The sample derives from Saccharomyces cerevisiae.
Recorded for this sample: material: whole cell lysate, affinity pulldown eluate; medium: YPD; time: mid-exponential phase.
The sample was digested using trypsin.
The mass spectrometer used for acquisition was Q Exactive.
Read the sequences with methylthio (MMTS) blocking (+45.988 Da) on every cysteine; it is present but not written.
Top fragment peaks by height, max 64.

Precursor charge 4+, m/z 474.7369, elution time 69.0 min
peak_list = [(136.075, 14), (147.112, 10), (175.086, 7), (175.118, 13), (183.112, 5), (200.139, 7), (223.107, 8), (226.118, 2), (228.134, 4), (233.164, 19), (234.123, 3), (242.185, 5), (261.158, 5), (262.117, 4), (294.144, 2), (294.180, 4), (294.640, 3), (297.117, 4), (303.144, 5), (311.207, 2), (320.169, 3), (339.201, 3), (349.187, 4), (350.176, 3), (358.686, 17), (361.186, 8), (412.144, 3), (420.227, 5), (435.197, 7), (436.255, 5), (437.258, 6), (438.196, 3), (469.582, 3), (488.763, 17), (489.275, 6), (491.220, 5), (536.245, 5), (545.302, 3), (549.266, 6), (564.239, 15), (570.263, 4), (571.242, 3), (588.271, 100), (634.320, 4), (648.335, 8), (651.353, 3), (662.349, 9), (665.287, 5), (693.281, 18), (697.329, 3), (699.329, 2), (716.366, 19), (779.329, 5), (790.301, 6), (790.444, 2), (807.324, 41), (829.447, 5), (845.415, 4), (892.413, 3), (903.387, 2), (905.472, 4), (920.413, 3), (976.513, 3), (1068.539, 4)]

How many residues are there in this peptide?
Its length is 15 residues.

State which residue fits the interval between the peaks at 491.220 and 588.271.
The gap equals 97.051 and corresponds to proline (P), which has a residue mass of 97.053.

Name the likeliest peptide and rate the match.
- YRDEENIFIKPSNDR: 0.99

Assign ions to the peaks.
y1	175.118
y4	491.220
y5	588.271
y5 2+	294.640
y6	716.366
y6 2+	358.686
y7	829.447
y8	976.513
y8 2+	488.763
y9 2+	545.302
b2	320.169
b3	435.197
b4	564.239
b5	693.281
b6	807.324
b7	920.413
y5-H2O	570.263
y5-NH3	571.242
y6-NH3 2+	350.176
b2-NH3	303.144
b6-NH3	790.301
b7-NH3	903.387
a4	536.245
a5	665.287
a6	779.329
a7	892.413
int NI-CO	200.139
int NI	228.134
int IF-CO	233.164
int IK	242.185
int IF	261.158
imm(Y)	136.075

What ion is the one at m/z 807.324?
For m/z 807.324, the assignment is b6: the first 6 residues (YRDEEN), charge 1+.

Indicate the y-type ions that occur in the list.
y1, y4, y5, y6, y7, y8 and y9.

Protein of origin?
Actin-related protein 2/3 complex subunit 2 (ARC35, P53731), residues 172 to 186.

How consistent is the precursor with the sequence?
The mass error is +0.6 ppm, as the calculated m/z is 474.7366.